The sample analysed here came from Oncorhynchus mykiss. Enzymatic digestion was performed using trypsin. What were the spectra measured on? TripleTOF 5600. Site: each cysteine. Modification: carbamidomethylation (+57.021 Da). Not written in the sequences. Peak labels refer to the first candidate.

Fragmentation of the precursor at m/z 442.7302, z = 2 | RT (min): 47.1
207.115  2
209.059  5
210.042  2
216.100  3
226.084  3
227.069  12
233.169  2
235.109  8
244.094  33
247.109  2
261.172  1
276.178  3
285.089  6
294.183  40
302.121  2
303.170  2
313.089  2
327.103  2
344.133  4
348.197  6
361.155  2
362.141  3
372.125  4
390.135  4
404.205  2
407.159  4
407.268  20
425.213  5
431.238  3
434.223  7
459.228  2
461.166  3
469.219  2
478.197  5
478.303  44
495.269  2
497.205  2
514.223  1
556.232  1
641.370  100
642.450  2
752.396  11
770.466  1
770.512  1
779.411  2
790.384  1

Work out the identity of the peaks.
mz,ion
294.183,y2
407.268,y3
478.303,y4
641.370,y5
244.094,b2
407.159,b3
478.197,b4
752.396,y6-NH3
226.084,b2-H2O
227.069,b2-NH3
390.135,b3-NH3
461.166,b4-NH3
216.100,a2
434.223,precursor-NH3^2+
207.115,internal YA-CO
235.109,internal YA

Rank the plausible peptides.
DQYAIFK
Conf.: 99%
Competing matches: none found